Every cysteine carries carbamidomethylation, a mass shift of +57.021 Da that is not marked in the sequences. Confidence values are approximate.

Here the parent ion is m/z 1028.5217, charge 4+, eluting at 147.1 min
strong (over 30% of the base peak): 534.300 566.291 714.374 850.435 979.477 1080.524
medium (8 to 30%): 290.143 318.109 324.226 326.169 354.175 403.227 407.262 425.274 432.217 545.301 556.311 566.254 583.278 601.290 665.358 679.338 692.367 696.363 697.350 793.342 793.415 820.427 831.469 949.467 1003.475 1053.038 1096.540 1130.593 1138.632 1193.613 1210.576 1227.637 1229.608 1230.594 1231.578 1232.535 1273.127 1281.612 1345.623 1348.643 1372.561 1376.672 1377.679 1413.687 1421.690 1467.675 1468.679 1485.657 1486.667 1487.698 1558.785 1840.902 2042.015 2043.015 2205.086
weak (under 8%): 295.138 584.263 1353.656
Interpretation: NGSITQIPILTMPNDDITHPIPDLTGYITEGQVYIDR
Match confidence: 90%
Alternative assignments: none
Chemical formula: C182H288N46O60S | Calculated monoisotopic mass: 4110.0620 Da | Mass error: -1.0 ppm | Backbone bonds with an ion: 14 of 36 | Order taken from the database: N1-Q6, P8-T11, P13-T25, G26-Y27, D36-R37
Interpreted peaks:
290.14  y2
403.23  y3
566.29  y4
665.36  y5
793.42  y6
850.44  y7
979.48  y8
1080.52  y9
1193.61  y10
1413.69  y12
1421.69  y25++
601.29  b6
714.37  b7
1138.63  b11
354.18  b4-H2O
583.28  b6-H2O
584.26  b6-NH3
696.36  b7-H2O
697.35  b7-NH3
324.23  internal IPI
326.17  internal IPD
425.27  internal PILT
556.31  internal PILTM
Likely also present: FTLDCTHPVEDGIMDAANFEQFLQER (3+, m/z 1028.46): y3 432.22, y4 545.30, y5 692.37, y6 820.43, y7 949.47, y8 1096.54, y9 1210.58, y10 1281.61, y12 1467.68, b13 1485.66

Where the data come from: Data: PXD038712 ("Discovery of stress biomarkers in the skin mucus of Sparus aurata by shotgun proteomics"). The material is from Sparus aurata. The sample: material: skin mucus; treatment: hypoxia. Peptides were produced with trypsin as the protease. The instrument used was Q Exactive.